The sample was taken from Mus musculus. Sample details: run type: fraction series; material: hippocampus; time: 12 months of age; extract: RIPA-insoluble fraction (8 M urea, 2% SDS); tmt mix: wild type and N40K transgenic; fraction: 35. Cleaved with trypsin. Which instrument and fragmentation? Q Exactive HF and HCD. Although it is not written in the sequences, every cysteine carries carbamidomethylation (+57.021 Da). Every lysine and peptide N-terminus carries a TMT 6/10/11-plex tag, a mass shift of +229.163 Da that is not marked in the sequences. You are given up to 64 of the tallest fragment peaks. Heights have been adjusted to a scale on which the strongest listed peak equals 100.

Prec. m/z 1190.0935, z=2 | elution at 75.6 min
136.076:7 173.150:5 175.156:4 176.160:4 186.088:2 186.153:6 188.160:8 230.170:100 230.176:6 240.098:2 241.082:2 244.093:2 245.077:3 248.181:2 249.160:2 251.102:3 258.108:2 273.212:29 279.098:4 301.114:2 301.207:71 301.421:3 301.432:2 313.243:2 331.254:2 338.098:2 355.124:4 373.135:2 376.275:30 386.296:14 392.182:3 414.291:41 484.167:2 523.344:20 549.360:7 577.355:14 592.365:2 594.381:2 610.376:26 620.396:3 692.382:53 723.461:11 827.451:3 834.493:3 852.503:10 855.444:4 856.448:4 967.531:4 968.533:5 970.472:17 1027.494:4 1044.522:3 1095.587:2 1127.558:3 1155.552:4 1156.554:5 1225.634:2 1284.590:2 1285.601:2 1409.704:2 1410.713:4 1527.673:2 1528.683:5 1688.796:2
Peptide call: ALYDYDGQEQDELSFK
Certainty: 99%
Modified residues: only the fixed ones
Chemical formula: C101[13C]8H161N21[15N]2O36
Precursor error: +1.7 ppm
Explained intensity: 88%
Cleavages seen: 15 of 15
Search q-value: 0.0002
Species: Mus musculus
Measured neutral mass: 2378.172 Da
Explained peaks: 136.076 -> Y immonium, 186.088 -> int GQ, 230.170 -> tag ion, 240.098 -> int QE-H2O, 244.093 -> int QD, 245.077 -> int DE, 251.102 -> int YD-CO, 258.108 -> int QE, 273.212 -> a1, 279.098 -> int YD, 301.114 -> int DGQ, 301.207 -> b1, 355.124 -> int EQD-H2O, 373.135 -> int EQD, 376.275 -> y1, 386.296 -> a2, 392.182 -> int LYD, 414.291 -> b2, 523.344 -> y2, 549.360 -> a3, 577.355 -> b3, 592.365 -> y3-H2O, 610.376 -> y3, 692.382 -> b4, 723.461 -> y4, 827.451 -> a5, 834.493 -> y5-H2O, 852.503 -> y5, 855.444 -> b5, 856.448 -> b5 M+1, 967.531 -> y6, 968.533 -> y6 M+1, 970.472 -> b6, 1027.494 -> b7, 1095.587 -> y7, 1127.558 -> a8, 1155.552 -> b8, 1156.554 -> b8 M+1, 1284.590 -> b9, 1285.601 -> b9 M+1, 1409.704 -> y10, 1527.673 -> b11